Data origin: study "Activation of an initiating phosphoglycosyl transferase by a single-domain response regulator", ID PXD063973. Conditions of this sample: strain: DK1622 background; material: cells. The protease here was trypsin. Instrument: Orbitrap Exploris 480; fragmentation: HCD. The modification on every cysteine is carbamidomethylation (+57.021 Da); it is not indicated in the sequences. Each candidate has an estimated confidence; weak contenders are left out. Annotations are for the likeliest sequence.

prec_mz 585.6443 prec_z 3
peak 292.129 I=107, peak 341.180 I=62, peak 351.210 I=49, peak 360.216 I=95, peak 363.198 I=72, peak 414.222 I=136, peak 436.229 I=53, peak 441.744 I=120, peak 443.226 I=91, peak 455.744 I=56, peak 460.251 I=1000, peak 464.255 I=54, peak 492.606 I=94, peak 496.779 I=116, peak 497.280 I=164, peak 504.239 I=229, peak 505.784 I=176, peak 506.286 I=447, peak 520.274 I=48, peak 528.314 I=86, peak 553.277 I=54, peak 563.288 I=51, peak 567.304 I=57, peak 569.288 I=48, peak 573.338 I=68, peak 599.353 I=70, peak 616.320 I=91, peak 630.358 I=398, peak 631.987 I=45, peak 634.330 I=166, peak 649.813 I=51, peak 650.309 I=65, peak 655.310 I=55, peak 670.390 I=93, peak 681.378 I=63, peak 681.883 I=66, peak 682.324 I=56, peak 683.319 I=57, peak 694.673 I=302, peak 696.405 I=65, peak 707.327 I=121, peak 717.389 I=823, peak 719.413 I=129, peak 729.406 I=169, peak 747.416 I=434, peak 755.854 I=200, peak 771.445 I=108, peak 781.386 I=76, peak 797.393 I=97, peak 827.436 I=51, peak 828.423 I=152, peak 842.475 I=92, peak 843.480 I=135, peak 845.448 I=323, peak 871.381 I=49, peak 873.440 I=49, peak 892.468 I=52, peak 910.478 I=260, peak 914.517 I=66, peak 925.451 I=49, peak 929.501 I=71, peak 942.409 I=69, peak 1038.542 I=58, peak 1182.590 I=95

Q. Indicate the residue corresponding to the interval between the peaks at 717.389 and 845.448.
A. For a gap of 128.059, the match is glutamine (Q), with residue mass 128.059.

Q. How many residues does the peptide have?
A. The peptide is 17 residues long.

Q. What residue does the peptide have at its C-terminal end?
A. Arginine, symbol R.

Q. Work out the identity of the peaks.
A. int YQ (292.13) | y3 (363.20) | y8-H2O^2 (414.22) | b5 (436.23) | y4-NH3 (443.23) | b9^2 (455.74) | y4 (460.25) | b11^2 (563.29) | y5 (573.34) | b7-H2O (616.32) | y6 (630.36) | b7 (634.33) | y7 (717.39) | b8-H2O (729.41) | b8 (747.42) | y8-H2O (827.44) | y8-NH3 (828.42) | y8 (845.45) | b9-H2O (892.47) | b9 (910.48) | b10 (1038.54) | b12 (1182.59)

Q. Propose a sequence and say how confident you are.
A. IAGHGPTLYQSGLPSTR [0.99]

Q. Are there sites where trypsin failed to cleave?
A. Missed sites: 0.